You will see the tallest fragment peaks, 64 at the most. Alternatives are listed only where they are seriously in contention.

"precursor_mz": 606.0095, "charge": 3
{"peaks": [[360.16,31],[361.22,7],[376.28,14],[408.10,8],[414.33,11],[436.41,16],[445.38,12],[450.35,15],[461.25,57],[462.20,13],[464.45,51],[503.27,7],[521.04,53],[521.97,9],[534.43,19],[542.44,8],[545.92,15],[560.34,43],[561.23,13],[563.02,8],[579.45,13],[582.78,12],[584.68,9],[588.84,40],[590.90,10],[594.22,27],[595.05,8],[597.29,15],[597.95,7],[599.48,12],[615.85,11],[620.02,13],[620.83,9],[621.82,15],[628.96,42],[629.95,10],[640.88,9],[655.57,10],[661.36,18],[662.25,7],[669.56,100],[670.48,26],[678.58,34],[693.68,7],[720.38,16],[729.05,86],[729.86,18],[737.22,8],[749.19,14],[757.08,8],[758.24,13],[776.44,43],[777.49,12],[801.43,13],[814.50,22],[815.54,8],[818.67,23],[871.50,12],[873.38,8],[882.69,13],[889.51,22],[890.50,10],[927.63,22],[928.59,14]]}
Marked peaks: y3 at 360.16, y4 at 461.25, y5 at 560.34, y6 at 661.36, y7 at 776.44, y8 at 889.51, y8(2+) at 445.38, b3 at 599.48, b6 at 814.50, b7 at 927.63, b7(2+) at 464.45, b8(2+) at 521.04, b10(2+) at 628.96, b11(2+) at 678.58, b12(2+) at 729.05, y5-H2O at 542.44, b11-H2O(2+) at 669.56, y3+i at 361.22, y4+i at 462.20, y5+i at 561.23, y6+i at 662.25, y7+i at 777.49, b6+i at 815.54, y8+i at 890.50, b7+i at 928.59
Best hit: [+229.1629]-QLQTGGIIDTVTGQR
Confidence: very strong
Modifications: a TMT 6/10/11-plex tag on the N-terminus
Molecular formula: C74[13C]4H135N22[15N]O26
Error: +0.7 ppm
Share of listed intensity explained: 59%
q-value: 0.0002
Protein match: Microtubule-actin cross-linking factor 1, isoforms 1/2/3/4/5 (MACF1, Q9UPN3)
Residues: 1812-1826
Organism: Homo sapiens

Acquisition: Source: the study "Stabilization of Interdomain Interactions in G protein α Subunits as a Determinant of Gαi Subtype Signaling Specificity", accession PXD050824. The sample analysed here came from Homo sapiens. The digestion used trypsin. Data were collected with CID fragmentation on Orbitrap Fusion. Fragment masses are of low resolution, good to about 0.5 m/z.